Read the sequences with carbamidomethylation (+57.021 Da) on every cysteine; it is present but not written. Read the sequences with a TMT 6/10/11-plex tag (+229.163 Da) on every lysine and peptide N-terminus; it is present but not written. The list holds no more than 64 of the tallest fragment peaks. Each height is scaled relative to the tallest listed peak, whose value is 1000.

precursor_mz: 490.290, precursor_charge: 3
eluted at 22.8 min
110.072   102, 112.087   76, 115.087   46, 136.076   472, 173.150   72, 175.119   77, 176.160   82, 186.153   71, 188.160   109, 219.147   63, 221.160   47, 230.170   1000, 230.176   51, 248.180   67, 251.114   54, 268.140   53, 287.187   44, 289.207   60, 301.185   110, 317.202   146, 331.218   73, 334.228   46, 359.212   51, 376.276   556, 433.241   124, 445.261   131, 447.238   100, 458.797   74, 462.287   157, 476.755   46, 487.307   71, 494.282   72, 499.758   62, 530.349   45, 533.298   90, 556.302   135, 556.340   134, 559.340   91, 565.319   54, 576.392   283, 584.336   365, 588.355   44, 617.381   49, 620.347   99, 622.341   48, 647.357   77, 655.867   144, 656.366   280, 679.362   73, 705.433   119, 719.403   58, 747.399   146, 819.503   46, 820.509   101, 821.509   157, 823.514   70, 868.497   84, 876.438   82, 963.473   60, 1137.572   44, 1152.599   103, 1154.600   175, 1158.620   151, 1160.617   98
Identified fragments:
- 376.276: y1 +K
- 576.392: y3 +SL
- 705.433: y4 +E
- 868.497: y5 +Y
- 317.202: b1 +S
- 445.261: b2 +Q
- 301.185: b3(2+) +R
- 447.238: b5(2+) +YE
- 584.336: b3-NH3
- 747.399: b4-NH3
- 876.438: b5-NH3
- 963.473: b6-NH3
- 289.207: a1
- 112.087: Imm-R-NH3
- 136.076: Imm-Y
- 230.170: cleaved tag
Call: SQRYESLK
Match confidence: 0.99
Calculated monoisotopic mass: 1467.8451 Da | Share of listed intensity explained: 48% | Protein: Large ribosomal subunit protein eL29 (RPL29, P47914) | Residues: 26-33 | Organism: Homo sapiens | Precursor neutral mass: 1467.848 Da

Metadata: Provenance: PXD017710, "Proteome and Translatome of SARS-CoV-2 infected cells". Organism: Homo sapiens. The sample: run type: fraction series; material: cells; fraction: 4. For digestion, trypsin was used. Instrument: Q Exactive HF; fragmentation: HCD.